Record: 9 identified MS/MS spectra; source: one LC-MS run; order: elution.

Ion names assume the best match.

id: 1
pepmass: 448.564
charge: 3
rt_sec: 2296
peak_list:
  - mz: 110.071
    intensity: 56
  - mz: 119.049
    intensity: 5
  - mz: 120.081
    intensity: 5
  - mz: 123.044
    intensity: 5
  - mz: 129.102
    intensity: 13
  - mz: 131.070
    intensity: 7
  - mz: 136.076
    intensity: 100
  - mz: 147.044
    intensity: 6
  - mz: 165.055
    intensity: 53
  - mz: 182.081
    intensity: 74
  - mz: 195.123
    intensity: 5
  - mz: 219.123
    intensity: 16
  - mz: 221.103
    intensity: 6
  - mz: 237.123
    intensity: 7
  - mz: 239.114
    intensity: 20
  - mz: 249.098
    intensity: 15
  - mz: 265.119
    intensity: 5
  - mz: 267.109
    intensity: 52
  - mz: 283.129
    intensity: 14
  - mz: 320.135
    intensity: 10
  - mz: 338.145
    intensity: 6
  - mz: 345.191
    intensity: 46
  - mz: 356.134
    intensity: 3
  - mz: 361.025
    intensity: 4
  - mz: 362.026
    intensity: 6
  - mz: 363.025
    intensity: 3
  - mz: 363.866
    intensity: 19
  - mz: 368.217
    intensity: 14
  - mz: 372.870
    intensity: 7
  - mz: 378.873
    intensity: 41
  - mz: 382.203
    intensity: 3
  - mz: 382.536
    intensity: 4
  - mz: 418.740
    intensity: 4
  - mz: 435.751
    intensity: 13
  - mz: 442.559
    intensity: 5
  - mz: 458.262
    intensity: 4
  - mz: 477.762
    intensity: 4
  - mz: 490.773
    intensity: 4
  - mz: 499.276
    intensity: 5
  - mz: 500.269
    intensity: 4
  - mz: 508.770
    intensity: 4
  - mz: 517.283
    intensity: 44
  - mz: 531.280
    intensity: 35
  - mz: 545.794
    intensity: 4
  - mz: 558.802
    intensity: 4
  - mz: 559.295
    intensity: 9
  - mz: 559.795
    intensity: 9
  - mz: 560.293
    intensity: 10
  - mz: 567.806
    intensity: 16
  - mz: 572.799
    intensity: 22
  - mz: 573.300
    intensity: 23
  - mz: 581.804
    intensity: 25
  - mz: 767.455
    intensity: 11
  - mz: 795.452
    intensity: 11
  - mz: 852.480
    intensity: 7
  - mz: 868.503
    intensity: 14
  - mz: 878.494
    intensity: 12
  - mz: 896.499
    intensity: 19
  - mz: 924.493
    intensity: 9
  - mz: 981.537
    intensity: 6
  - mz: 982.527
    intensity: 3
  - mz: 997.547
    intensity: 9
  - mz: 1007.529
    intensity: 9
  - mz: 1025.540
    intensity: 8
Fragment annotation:
182.081  y_1
283.129  y_2
267.109  b_2
338.145  b_3
368.217  b_6^2
531.280  b_8^2
581.804  b_9^2
265.119  y_2-18
249.098  b_2-18
320.135  b_3-18
572.799  b_9-18^2
239.114  a_2
442.559  prec-18^3
110.071  imm(H)
136.076  imm(Y)
573.300  b_9-18^2 isotope
ID: HEAKIRYYTY
Probability: 99%
Intensity explained: 48% | Neutral mass: 1342.670 Da

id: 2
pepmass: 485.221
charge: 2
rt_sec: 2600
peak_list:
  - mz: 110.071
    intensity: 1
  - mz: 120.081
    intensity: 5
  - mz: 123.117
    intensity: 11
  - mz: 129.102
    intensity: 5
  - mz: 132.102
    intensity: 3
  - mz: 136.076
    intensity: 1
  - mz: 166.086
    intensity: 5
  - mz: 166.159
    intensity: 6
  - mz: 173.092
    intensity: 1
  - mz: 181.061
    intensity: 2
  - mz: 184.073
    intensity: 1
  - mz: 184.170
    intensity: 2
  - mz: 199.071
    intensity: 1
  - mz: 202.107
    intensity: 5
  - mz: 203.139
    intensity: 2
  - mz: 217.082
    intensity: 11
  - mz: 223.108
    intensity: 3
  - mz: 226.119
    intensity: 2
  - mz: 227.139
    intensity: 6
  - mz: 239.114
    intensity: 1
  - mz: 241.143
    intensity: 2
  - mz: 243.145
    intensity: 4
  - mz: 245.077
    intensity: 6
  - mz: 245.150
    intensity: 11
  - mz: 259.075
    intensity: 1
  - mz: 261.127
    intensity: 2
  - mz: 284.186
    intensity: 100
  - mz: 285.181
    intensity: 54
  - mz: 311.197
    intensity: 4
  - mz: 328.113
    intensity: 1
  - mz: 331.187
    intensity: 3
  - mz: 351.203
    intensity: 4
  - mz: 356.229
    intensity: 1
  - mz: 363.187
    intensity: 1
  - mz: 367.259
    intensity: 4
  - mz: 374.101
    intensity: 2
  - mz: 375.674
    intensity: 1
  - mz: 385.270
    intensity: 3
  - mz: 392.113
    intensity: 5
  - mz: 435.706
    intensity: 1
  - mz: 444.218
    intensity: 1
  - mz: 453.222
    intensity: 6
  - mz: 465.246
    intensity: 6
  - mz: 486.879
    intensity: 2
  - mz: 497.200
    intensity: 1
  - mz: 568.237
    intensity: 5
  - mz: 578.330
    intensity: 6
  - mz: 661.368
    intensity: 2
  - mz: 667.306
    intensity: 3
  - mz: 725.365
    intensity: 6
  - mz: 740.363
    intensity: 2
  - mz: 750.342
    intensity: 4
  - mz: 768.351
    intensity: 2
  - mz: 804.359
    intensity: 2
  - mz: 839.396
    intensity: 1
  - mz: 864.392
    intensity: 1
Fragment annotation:
166.086  y_1
223.108  y_2
351.203  y_3
465.246  y_4
578.330  y_5
725.365  y_6
363.187  y_6^2
245.077  b_2
392.113  b_3
804.359  b_7
661.368  y_6-64
331.187  y_6-64^2
328.113  b_3-64
374.101  b_3-18
740.363  b_7-64
217.082  a_2
453.222  prec-64^2
120.081  imm(F)
ID: DEM(+15.99)LNKGF
Probability: 99%
Intensity explained: 22% | Neutral mass: 968.427 Da

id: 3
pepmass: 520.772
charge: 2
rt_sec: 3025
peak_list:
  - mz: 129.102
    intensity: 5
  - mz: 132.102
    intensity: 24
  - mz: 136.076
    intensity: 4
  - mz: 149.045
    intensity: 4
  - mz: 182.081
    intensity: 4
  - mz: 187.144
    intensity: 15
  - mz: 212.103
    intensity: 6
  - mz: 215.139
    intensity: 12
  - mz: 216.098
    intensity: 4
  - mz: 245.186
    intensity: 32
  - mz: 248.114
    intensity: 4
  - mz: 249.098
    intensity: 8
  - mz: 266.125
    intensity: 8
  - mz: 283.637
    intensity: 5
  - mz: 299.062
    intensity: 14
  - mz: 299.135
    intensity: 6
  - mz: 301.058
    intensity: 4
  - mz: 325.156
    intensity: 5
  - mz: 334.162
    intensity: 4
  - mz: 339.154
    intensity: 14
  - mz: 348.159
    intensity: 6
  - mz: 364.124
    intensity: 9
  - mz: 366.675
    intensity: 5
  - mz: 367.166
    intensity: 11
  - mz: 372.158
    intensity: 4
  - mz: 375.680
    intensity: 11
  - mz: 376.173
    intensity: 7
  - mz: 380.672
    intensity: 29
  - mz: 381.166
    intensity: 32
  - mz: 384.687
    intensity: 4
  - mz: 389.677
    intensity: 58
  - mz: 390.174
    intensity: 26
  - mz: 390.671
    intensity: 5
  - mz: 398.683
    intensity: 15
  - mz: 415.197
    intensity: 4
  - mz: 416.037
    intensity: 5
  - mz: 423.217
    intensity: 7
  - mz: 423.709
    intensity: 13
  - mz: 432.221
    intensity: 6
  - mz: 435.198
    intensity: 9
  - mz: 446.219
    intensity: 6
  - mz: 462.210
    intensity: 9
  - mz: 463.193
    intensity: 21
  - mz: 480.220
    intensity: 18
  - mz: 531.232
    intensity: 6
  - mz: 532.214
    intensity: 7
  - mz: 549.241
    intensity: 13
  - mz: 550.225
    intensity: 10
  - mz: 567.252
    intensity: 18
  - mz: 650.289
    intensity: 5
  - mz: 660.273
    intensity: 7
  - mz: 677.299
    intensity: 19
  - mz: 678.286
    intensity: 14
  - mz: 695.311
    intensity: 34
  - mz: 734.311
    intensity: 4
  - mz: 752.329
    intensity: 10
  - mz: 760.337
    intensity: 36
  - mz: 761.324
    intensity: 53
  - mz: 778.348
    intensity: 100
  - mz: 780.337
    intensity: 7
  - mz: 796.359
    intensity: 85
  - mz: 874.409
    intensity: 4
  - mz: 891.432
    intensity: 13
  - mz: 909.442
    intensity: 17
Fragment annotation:
132.102  y_1
245.186  y_2
266.125  b_2
480.220  b_4
567.252  b_5
695.311  b_6
348.159  b_6^2
796.359  b_7
398.683  b_7^2
909.442  b_8
248.114  b_2-18
249.098  b_2-17
364.124  b_3-17
462.210  b_4-18
463.193  b_4-17
549.241  b_5-18
550.225  b_5-17
677.299  b_6-18
678.286  b_6-17
339.154  b_6-18^2
778.348  b_7-18
389.677  b_7-18^2
891.432  b_8-18
446.219  b_8-18^2
187.144  int. TL-28
215.139  int. TL
216.098  int. SQ
ID: QHDVSQTLL
Probability: 99%
Intensity explained: 61% | Neutral mass: 1039.529 Da

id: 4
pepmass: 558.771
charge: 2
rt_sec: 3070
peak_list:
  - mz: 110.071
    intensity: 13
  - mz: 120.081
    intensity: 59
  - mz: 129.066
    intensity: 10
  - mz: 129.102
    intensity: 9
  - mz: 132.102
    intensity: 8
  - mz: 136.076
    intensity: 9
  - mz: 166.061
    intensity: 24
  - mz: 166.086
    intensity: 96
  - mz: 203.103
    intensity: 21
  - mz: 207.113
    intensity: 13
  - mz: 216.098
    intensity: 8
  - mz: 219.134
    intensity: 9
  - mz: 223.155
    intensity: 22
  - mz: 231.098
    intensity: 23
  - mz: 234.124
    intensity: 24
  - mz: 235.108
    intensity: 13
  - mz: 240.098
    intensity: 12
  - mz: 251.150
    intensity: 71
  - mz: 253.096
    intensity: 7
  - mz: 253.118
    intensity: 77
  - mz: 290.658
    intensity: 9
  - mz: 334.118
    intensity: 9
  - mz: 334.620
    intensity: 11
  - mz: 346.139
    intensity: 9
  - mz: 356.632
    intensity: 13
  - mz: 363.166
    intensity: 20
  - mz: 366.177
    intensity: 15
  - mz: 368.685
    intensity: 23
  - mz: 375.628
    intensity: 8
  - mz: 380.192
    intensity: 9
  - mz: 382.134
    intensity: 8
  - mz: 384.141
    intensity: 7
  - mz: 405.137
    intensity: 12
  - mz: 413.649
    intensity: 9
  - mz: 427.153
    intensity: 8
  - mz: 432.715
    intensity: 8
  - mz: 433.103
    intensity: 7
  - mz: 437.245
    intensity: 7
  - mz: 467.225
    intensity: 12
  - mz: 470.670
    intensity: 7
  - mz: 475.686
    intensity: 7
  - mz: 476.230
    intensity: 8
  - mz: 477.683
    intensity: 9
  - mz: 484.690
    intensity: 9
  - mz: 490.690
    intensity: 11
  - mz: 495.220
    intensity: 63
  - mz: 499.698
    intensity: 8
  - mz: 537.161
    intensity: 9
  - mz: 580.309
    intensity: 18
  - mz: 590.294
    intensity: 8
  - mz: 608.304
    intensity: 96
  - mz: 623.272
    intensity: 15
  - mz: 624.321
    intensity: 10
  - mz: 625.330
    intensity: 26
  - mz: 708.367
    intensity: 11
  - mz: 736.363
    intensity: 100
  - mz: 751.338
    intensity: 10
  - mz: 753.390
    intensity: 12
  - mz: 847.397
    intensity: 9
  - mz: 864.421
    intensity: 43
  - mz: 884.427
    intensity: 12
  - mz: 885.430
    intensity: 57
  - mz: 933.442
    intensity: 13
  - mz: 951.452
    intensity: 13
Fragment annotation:
166.086  y_1
253.118  y_2
251.150  b_2
366.177  b_3
495.220  b_4
608.304  b_5
736.363  b_6
368.685  b_6^2
864.421  b_7
432.715  b_7^2
951.452  b_8
476.230  b_8^2
235.108  y_2-18
363.166  y_3-18
590.294  b_5-18
847.397  b_7-17
933.442  b_8-18
467.225  b_8-18^2
223.155  a_2
580.309  a_5
708.367  a_6
216.098  int. QS
382.134  int. HDE
110.071  imm(H)
120.081  imm(F)
ID: IHDELQQSF
Probability: 99%
Intensity explained: 63% | Neutral mass: 1115.527 Da

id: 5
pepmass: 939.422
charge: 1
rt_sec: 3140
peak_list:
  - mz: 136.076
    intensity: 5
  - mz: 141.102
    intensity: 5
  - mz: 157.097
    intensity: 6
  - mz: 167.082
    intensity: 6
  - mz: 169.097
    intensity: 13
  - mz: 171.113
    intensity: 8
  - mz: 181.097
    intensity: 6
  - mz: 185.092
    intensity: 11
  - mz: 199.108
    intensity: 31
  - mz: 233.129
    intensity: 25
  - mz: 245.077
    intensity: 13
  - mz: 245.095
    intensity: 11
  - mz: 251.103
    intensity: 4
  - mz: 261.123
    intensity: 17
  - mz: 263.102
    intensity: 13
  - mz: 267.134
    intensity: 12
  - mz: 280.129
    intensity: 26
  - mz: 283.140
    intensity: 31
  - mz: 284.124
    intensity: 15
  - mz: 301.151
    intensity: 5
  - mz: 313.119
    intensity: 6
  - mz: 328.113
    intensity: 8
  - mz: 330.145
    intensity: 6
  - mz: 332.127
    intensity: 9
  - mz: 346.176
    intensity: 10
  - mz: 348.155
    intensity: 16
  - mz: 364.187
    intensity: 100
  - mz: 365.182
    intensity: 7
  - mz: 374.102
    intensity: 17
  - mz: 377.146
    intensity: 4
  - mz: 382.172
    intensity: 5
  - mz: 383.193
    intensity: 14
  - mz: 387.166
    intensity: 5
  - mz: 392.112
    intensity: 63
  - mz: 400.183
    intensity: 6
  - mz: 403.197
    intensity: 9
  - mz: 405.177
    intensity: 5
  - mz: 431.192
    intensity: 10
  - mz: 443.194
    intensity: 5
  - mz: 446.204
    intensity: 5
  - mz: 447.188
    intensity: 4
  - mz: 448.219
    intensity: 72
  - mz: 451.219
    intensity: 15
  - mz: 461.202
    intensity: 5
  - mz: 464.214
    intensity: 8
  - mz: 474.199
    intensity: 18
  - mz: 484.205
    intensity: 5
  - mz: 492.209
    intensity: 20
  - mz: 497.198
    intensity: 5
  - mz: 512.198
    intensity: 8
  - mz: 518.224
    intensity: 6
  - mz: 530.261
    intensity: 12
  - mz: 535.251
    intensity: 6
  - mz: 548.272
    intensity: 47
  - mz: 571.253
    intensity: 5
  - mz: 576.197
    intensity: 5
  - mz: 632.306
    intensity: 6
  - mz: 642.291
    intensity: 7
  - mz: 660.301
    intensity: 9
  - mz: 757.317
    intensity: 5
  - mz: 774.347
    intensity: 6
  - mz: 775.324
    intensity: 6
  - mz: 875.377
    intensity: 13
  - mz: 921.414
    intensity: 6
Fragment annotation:
280.129  y_2
448.219  y_4
535.251  y_5
261.123  b_2
348.155  b_3
405.177  b_4
492.209  b_5
660.301  b_7
774.347  b_8
431.192  y_4-17
518.224  y_5-17
387.166  b_4-18
474.199  b_5-18
571.253  b_6-18
642.291  b_7-18
757.317  b_8-17
233.129  a_2
464.214  a_5
632.306  a_7
921.414  prec-18
283.140  int. PAN
136.076  imm(Y)
ID: PYSGSPANF
Probability: 99%
Intensity explained: 36% | Neutral mass: 938.415 Da
Apparently also in the isolation window: DEM(+15.99)PSPTF, 1+, precursor 939.38. Ions: b_2 245.077, y_2 267.134, y_3 364.187, b_3 392.112, y_4 451.219, y_5 548.272, b_5 576.197

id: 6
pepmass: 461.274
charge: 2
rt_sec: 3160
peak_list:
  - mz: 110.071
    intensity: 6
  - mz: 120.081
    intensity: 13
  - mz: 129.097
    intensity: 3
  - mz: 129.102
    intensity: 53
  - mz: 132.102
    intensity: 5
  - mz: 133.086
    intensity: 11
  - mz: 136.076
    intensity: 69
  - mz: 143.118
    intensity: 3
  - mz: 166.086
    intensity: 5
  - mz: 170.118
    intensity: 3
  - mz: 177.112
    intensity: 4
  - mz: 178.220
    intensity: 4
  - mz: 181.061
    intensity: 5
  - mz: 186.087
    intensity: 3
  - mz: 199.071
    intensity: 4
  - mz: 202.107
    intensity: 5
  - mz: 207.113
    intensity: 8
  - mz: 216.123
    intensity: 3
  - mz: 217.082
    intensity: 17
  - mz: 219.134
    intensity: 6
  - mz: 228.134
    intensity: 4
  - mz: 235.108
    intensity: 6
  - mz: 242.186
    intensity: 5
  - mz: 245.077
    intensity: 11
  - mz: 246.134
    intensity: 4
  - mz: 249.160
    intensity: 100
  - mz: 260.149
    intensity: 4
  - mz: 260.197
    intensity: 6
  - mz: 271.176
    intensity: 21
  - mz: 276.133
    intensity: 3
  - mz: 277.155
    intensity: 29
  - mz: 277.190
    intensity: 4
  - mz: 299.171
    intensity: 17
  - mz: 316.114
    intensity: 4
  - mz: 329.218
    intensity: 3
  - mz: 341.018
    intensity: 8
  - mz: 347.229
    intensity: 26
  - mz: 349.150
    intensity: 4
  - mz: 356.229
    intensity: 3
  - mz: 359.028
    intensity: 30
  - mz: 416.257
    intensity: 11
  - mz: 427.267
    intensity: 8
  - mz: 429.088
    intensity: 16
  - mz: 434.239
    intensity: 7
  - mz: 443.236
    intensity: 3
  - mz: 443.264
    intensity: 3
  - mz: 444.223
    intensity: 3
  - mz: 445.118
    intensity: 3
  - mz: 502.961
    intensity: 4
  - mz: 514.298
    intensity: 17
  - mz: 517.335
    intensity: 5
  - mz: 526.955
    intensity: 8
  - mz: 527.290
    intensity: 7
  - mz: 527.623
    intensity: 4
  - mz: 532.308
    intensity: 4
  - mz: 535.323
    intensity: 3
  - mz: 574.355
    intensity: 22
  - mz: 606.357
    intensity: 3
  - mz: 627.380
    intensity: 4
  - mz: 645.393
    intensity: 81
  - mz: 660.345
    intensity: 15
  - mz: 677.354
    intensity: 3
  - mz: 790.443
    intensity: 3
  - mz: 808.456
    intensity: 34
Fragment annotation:
132.102  y_1
219.134  y_2
347.229  y_3
517.335  y_5
574.355  y_6
645.393  y_7
808.456  y_8
277.155  b_2
790.443  b_8
329.218  y_3-18
627.380  y_7-18
444.223  b_5-18
249.160  a_2
186.087  int. AGG
207.113  int. YA-28
228.134  int. GGI
235.108  int. YA
242.186  int. IK
299.171  int. AGGI
349.150  int. YAGG
356.229  int. GGIK
136.076  imm(Y)
ID: IYAGGIKSI
Probability: 99%
Intensity explained: 56% | Neutral mass: 920.533 Da

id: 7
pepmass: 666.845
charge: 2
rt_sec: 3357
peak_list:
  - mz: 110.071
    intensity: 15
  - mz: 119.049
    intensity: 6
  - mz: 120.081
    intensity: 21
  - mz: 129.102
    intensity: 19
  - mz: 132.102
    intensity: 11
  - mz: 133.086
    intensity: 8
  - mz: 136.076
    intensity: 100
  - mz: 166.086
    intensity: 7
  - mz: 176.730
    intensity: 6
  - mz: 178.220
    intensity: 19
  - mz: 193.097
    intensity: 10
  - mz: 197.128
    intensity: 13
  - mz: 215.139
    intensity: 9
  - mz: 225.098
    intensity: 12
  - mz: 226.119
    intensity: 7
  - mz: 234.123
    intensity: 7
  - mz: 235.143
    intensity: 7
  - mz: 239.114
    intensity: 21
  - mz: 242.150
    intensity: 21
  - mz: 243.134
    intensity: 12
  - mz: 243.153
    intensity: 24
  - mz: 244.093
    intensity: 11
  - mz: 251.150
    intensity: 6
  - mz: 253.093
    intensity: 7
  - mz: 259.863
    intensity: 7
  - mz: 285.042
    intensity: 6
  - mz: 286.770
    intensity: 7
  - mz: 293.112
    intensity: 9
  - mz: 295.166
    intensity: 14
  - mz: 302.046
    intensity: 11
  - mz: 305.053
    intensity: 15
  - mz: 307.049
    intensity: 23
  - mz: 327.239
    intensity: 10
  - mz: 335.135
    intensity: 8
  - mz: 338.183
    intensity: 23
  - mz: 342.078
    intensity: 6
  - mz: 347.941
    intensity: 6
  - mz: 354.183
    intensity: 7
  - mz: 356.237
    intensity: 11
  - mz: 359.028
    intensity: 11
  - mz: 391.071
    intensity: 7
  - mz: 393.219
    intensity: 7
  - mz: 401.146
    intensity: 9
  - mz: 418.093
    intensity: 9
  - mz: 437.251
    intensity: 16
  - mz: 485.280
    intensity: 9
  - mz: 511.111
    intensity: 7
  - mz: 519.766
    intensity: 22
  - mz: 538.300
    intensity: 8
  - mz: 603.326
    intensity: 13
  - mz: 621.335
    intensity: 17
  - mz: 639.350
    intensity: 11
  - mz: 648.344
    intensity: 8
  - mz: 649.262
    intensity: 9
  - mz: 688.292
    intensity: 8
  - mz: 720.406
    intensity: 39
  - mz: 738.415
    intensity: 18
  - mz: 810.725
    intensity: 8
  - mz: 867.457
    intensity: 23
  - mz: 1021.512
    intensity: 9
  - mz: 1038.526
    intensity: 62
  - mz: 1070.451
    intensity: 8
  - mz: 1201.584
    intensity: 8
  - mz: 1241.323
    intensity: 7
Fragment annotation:
132.102  y_1
295.166  y_2
239.114  b_2
338.183  b_3
437.251  b_4
538.300  b_5
639.350  b_6
738.415  b_7
867.457  b_8
1038.526  b_10
519.766  b_10^2
1201.584  b_11
621.335  b_6-18
720.406  b_7-18
244.093  int. EN
335.135  int. NGY
110.071  imm(H)
136.076  imm(Y)
ID: THVVTTVENGYL
Probability: 99%
Intensity explained: 48% | Neutral mass: 1331.675 Da

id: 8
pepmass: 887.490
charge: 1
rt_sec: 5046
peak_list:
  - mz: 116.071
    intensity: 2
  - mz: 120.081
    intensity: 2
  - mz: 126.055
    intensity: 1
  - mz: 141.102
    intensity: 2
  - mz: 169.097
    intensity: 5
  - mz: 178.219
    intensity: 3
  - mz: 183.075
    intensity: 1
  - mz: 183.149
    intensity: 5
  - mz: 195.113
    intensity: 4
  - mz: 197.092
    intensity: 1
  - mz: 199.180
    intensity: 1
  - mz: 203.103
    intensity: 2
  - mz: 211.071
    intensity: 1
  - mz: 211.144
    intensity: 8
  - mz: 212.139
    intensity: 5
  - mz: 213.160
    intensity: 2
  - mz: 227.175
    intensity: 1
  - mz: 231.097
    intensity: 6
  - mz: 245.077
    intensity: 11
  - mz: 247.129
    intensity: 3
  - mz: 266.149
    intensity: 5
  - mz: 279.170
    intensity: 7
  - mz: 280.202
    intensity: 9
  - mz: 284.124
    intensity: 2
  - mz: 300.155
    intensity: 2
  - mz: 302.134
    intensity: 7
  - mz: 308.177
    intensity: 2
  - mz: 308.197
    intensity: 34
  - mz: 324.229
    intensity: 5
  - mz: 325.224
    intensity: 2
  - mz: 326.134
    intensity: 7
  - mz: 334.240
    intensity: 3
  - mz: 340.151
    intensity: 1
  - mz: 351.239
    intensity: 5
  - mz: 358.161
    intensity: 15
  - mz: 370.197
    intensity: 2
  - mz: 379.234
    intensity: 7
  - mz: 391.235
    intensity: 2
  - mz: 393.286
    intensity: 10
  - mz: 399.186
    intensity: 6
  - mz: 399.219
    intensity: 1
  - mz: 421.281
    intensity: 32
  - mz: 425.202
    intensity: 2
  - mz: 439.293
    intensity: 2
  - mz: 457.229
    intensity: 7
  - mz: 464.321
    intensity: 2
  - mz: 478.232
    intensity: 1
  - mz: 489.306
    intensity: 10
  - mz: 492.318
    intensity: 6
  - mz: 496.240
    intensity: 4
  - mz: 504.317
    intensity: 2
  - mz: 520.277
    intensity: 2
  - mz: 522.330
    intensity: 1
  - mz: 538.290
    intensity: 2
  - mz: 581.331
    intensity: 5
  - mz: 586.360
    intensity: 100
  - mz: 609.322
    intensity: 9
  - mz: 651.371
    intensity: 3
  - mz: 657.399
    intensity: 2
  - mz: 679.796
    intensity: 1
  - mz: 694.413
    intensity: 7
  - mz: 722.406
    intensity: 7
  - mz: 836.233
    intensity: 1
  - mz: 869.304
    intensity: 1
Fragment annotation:
279.170  y_2
489.306  y_4
586.360  y_5
657.399  y_6
231.097  b_2
302.134  b_3
399.186  b_4
496.240  b_5
609.322  b_6
722.406  b_7
478.232  b_5-18
203.103  a_2
581.331  a_6
694.413  a_7
266.149  int. APP
308.197  int. PPI
324.229  int. PII
379.234  int. APPI
421.281  int. PPII
120.081  imm(F)
ID: TEAPPIIF
Probability: 99%
Intensity explained: 62% | Neutral mass: 886.483 Da

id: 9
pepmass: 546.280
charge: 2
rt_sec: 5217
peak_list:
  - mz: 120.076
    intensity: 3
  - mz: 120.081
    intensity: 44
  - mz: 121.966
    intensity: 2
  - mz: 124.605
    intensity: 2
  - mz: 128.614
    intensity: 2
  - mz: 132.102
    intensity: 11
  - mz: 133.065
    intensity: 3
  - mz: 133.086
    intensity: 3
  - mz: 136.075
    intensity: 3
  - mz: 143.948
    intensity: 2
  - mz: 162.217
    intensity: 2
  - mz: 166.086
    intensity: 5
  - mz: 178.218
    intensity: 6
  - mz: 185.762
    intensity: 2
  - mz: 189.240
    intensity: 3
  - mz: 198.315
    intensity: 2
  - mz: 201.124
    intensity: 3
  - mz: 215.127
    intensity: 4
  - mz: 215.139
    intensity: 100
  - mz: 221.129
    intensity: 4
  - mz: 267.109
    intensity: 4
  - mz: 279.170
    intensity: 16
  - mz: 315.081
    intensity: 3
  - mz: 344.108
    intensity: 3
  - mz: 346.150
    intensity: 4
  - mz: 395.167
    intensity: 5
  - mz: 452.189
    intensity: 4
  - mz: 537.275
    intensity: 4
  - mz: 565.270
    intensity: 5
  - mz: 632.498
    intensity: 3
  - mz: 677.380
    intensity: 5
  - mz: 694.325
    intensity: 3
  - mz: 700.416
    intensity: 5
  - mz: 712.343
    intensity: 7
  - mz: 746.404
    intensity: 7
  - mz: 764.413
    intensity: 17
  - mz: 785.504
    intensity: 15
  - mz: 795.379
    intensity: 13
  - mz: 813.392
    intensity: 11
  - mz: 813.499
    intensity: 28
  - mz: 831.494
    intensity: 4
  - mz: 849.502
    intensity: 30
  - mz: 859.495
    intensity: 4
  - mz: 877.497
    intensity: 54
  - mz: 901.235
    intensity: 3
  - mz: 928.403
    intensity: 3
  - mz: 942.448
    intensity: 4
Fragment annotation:
132.102  y_1
279.170  y_2
267.109  b_2
395.167  b_3
452.189  b_4
565.270  b_5
712.343  b_6
813.392  b_7
694.325  b_6-18
795.379  b_7-18
942.448  b_8-18
537.275  prec-18^2
120.081  imm(F)
ID: EHQGIFTFL
Probability: 99%
Intensity explained: 28% | Neutral mass: 1090.545 Da

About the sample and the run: Derived from Homo sapiens. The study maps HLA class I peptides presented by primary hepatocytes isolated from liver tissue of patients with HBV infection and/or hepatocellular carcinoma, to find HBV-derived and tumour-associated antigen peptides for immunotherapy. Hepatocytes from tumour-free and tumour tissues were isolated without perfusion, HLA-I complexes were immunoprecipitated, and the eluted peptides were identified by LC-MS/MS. The workflow contained no protease digestion step. Acquisition: HCD on Orbitrap Fusion Lumos.